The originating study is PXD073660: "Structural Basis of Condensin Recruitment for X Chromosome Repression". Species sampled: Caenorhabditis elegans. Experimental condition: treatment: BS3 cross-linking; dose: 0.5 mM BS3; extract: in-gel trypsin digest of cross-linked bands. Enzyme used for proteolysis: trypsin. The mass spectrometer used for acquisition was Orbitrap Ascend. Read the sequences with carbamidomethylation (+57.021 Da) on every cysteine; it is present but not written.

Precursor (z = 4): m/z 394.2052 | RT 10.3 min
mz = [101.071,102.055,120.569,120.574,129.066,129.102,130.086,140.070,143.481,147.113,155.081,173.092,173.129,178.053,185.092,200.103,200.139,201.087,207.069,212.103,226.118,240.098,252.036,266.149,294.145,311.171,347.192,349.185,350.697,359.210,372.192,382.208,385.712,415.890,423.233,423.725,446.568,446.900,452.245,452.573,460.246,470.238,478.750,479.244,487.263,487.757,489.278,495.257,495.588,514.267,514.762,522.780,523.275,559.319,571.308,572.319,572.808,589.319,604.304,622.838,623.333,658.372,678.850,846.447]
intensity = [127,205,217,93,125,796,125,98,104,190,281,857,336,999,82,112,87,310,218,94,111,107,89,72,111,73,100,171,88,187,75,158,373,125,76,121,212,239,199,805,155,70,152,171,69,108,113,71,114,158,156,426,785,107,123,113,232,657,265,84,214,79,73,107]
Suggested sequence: AEQTVAQNKN[Deamidated]RGEK [high, 95%]
Modifications: deamidation on N10 | Chemical formula: C63H108N22O25 | Calculated mass: 1572.7856 Da | Protein match: Mitotic chromosome and X-chromosome-associated protein mix-1 (mix-1, Q09591) | Protein's organism: Caenorhabditis elegans | Measured neutral mass: 1572.792 Da | Order taken from the database: A1-E2, N8-K9, R11-E13
Interpreted peaks: Imm-Q 101.071, Imm-E 102.055, y1-H2O 129.102, y1-NH3 130.086, y1 147.113, a2 173.092, b2 201.087, y5-NH3^2 294.145, y9^3 349.185, y10^3 382.208, y11^3 415.890, y7^2 423.725, y8-H2O^2 478.750, y8-NH3^2 479.244, y8^2 487.757, y4 489.278, y9-H2O^2 514.267, y9-NH3^2 514.762, y9^2 523.275, y10^2 572.808, y5 604.304, y11^2 623.333, y12-NH3^2 678.850, y7 846.447